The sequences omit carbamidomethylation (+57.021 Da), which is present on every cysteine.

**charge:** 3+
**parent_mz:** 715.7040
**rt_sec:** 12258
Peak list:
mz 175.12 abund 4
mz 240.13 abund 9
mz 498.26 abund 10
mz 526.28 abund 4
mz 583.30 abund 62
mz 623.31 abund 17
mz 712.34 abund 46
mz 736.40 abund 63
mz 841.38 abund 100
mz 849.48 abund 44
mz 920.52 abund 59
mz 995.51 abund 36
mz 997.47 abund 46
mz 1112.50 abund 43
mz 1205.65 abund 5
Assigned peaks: 175.12 = y1+; 526.28 = y4+; 583.30 = y5+; 712.34 = y6+; 841.38 = y7+; 997.47 = y9+; 1112.50 = y10+; 623.31 = b6+; 736.40 = b7+; 849.48 = b8+; 920.52 = b9+; 1205.65 = b12+
Proposed sequence: VIHSADLIALDGVEEGGFFR
Probability correct: 99%
Formula: C97H149N25O30; Mass error: -0.0 ppm; Matched intensity: 90%; Cleavages seen: 12 of 19; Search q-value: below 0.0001; From protein: serine-type D-Ala-D-Ala carboxypeptidase (dacA, Q88DM2); Organism: Pseudomonas putida

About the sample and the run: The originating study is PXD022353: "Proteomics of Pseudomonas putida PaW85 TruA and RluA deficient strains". The sample material stems from Pseudomonas putida KT2440. Sample details: strain: PaW85 (KT2440 isogenic); material: whole cells; genotype: rluA deletion; medium: M9 glucose + casamino acids; time: mid-log phase. The peptides come from proteins digested with trypsin. Run on LTQ Orbitrap XL.